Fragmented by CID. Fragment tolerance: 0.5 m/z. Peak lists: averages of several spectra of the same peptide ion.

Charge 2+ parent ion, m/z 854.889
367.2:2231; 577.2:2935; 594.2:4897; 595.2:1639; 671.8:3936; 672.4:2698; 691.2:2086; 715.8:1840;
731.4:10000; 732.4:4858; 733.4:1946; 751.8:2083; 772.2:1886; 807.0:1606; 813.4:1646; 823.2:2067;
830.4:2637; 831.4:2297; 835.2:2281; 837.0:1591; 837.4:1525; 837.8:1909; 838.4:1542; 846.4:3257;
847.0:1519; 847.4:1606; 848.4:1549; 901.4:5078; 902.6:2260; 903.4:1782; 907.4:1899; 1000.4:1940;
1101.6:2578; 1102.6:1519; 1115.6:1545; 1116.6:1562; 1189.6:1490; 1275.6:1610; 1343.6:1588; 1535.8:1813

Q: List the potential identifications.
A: Q(-17.03)PASPGSTVAVHC(+57.02)GSDR
Est. probability: 0.99

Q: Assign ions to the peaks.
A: y6 = 731.4; y8 = 901.4; y5 = 594.2; y6 13C = 732.4; y13^2 = 671.8; y5-17 = 577.2; y7 = 830.4; y10 = 1101.6; y8 13C = 902.6; b4 = 367.2; b8-18 = 691.2; y9 = 1000.4; y7-17 = 813.4; y5 13C = 595.2; b13 = 1275.6; b12 = 1115.6; y10 13C = 1102.6

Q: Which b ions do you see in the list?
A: b4, b12 and b13.

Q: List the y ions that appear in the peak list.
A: y5, y6, y7, y8, y9, y10 and y13.